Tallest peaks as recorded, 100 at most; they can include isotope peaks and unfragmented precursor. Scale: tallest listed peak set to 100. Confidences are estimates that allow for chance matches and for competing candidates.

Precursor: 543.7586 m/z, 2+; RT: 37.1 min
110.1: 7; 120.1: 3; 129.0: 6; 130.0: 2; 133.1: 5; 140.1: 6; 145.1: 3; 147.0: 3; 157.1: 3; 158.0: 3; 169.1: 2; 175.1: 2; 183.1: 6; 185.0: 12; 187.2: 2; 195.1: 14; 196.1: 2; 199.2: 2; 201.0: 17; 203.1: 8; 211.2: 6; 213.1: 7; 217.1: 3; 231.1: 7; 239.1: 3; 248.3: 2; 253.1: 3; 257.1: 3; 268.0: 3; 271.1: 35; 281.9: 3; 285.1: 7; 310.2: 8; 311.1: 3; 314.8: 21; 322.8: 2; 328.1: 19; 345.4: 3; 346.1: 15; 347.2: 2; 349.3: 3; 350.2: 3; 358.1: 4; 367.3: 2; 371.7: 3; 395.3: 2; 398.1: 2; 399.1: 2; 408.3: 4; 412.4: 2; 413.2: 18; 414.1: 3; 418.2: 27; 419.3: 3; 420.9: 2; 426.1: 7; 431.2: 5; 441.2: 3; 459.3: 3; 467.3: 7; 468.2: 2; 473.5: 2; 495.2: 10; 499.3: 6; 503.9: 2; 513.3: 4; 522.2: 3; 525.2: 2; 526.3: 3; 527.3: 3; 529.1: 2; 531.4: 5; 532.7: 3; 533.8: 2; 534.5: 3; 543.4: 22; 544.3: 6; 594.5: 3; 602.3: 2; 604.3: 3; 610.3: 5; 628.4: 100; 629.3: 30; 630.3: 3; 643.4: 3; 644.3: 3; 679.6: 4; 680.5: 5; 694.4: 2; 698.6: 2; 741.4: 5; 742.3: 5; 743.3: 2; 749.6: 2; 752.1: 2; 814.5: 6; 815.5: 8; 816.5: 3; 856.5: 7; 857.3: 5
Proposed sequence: ETDIPIFHD, 0.99
Chemical formula: C49H71N11O17
Monoisotopic mass: 1085.5029 Da
Protein match: Malic protein NAD-binding (Ccel_0138, B8I4H2)
Species: Ruminiclostridium cellulolyticum
Peptide ends: one end was not made by the enzyme
Order not shown by the fragments: E1-T2, H8-D9
Peak annotations: 271.1 y2, 418.2 y3, 531.4 y4, 628.4 y5, 314.8 y5 2+, 741.4 y6, 856.5 y7, 231.1 b2, 346.1 b3, 459.3 b4, 253.1 y2-H2O, 513.3 y4-H2O, 610.3 y5-H2O, 213.1 b2-H2O, 328.1 b3-H2O, 441.2 b4-H2O, 203.1 a2, 110.1 immonium H, 120.1 immonium F, 419.3 y3 M+1, 629.3 y5 M+1

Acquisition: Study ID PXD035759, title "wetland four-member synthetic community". Experimental condition: organism: Ruminiclostridium cellulolyticum + Desulfovibrio vulgaris + Methanospirillum hungatei + Methanosaeta concilii; strain: H10 + Hildenborough + JF-1 + GP6; material: cells (quad-culture cell pellet); medium: modified VM medium with 10 g/L cellulose. The proteins were cleaved with trypsin. Mass spectrometer: LTQ Orbitrap Elite. Fragmentation method: HCD. Fragment masses are of low resolution, good to about 0.5 m/z.